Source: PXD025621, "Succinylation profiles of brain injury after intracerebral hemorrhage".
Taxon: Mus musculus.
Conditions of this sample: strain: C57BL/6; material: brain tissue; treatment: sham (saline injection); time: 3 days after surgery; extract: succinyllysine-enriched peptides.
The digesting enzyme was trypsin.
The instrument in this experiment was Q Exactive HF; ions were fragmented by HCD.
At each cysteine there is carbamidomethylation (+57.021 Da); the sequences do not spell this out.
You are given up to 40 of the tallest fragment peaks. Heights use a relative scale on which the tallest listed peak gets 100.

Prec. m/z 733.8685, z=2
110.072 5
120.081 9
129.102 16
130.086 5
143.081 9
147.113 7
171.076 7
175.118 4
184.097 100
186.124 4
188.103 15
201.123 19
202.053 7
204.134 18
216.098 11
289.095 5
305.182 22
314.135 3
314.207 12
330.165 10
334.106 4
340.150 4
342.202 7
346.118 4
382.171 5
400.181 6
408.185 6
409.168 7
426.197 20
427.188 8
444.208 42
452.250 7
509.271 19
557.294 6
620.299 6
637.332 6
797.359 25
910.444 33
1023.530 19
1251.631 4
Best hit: NTK[+100.0160]IICQGFTGK
Estimated probability: 99%
Other candidates: n/a
Molecular formula: C63H103N17O21S
Precursor mass error: -0.7 ppm
Share of listed intensity explained: 63%
Protein match: Succinate--CoA ligase [ADP/GDP-forming] subunit alpha, mitochondrial (Suclg1, Q9WUM5)
Location: 55-66
Measured neutral mass: 1465.722 Da
Stretches of unproven order: N1-T2
Peaks accounted for: 147.113 y1+, 204.134 y2+, 305.182 y3+, 452.250 y4+, 509.271 y5+, 637.332 y6+, 797.359 y7+, 910.444 y8+, 1023.530 y9+, 1251.631 y10+, 216.098 b2+, 444.208 b3+, 557.294 b4+, 129.102 y1-H2O+, 130.086 y1-NH3+, 186.124 y2-H2O+, 620.299 y6-NH3+, 426.197 b3-H2O+, 188.103 a2+, 289.095 int CQ, 314.207 int K[+100.0160]I-CO, 330.165 int TK[+100.0160], 342.202 int K[+100.0160]I, 346.118 int CQG, 120.081 immonium F